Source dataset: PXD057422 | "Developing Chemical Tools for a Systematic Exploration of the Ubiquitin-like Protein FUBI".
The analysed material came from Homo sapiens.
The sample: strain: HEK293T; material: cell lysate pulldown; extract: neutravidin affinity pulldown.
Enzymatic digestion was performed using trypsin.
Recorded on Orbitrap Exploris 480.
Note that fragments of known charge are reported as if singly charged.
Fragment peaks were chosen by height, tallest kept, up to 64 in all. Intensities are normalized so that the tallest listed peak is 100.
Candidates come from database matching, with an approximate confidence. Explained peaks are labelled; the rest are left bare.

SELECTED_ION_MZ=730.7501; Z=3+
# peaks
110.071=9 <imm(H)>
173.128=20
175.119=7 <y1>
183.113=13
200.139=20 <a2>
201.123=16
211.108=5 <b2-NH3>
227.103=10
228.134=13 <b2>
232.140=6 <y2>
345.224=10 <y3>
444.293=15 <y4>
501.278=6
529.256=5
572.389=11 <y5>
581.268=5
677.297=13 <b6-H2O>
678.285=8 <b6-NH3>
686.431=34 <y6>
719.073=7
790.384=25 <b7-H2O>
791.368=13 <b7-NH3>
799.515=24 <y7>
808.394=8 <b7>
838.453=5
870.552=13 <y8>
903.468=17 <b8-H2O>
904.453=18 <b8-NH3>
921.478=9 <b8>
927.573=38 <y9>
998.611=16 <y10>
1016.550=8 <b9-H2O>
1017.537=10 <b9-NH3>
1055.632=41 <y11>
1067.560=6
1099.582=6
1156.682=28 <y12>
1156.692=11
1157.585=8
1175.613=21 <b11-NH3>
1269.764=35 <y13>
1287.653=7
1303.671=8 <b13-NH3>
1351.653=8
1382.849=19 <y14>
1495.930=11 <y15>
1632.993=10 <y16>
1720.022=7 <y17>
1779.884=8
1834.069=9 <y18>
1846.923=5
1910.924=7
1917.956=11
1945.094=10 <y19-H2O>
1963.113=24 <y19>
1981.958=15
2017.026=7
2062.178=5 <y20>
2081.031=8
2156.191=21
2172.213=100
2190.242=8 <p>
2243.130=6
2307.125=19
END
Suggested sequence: QVENSHLILTGAGALNKVLGR
Conf.: secure
Mods: none
Formula: C95H164N30O29
Theoretical neutral mass: 2189.2280 Da
Matched intensity: 63%
Taxon: Homo sapiens
Stretches of unproven order: none